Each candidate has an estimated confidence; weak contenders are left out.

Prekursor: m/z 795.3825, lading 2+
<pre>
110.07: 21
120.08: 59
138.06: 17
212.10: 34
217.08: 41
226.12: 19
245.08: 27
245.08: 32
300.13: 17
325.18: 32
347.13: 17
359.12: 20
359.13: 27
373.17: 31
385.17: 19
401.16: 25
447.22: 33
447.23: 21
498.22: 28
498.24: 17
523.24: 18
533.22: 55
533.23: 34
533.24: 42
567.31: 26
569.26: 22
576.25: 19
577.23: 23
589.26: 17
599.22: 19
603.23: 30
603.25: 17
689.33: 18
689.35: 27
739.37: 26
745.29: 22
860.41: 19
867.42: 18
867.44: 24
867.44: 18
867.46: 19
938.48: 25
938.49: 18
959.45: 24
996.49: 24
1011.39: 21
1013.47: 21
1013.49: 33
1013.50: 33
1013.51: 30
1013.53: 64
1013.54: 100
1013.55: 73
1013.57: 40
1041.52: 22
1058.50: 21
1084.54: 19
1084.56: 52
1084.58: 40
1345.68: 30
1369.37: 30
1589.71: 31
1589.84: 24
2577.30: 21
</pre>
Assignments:
- 447.22: y4+
- 576.25: y5+
- 689.35: y6+
- 1013.53: y9+
- 1084.56: y10+
- 1345.68: y13+
- 245.08: b2+
- 359.12: b4+
- 577.23: b6+
- 996.49: b10-H2O+
- 217.08: a2+
Call: DEGGFAPNILENKEG
Estimated confidence: 90%
Alternative assignments: none close
Modified residues: none
Matched intensity: 19%
Source protein: Alpha-enolase (ENO1, P06733)
Residues: 209-223
Measured neutral mass: 1588.750 Da
Order not shown by the fragments: D1-E2, P7-I9, N12-G15

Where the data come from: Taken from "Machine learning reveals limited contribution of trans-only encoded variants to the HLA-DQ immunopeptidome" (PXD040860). The origin of the sample is Homo sapiens. Sample conditions: run type: fraction series; strain: IHW09090; material: HLA-homozygous B lymphoblastoid cells; medium: RPMI with 15% fetal bovine serum and sodium pyruvate; extract: HLA-DQ-bound peptides (SPVL3 antibody affinity eluate); fraction: RP-HPLC fraction 20. Note that the peptides were measured with no protease digestion. The experiment used TripleTOF 5600 as its mass spectrometer.